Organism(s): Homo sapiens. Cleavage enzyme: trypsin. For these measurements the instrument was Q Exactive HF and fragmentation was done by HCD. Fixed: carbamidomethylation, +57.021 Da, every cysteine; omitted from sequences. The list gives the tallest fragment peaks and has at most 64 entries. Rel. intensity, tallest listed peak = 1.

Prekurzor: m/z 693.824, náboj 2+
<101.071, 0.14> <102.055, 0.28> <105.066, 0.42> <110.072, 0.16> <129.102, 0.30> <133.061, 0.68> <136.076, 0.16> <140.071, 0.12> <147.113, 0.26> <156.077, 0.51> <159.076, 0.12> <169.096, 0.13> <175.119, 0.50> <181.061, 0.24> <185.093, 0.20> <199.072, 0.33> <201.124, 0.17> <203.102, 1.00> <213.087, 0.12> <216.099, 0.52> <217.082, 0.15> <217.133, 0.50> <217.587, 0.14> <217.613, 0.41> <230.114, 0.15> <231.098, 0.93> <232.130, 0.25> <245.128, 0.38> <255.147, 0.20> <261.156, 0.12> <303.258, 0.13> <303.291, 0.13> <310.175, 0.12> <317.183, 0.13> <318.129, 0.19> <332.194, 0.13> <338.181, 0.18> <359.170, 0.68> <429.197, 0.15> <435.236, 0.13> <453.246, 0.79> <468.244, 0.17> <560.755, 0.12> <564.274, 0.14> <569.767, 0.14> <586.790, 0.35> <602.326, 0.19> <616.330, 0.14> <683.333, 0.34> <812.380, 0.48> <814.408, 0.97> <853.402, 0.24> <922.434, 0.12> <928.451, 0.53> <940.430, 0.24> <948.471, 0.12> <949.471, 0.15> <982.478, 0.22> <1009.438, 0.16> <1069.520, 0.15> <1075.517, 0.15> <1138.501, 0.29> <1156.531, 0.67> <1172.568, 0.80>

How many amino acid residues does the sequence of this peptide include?
Peptide length = 13 residues.

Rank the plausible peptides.
TESSGIETEPTVH [0.99]

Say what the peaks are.
102.055 (immonium E), 110.072 (immonium H), 156.077 (y(1)), 203.102 (a(2)), 213.087 (b(2)-H2O), 231.098 (b(2)), 255.147 (y(2)), 318.129 (b(3)), 338.181 (y(3)-H2O), 429.197 (internal-TEPT), 435.236 (y(4)-H2O), 453.246 (y(4)), 564.274 (y(5)-H2O), 569.767 (y(11)-H2O 2+), 683.333 (y(6)), 812.380 (y(7)), 982.478 (y(9)), 1069.520 (y(10)), 1156.531 (y(11))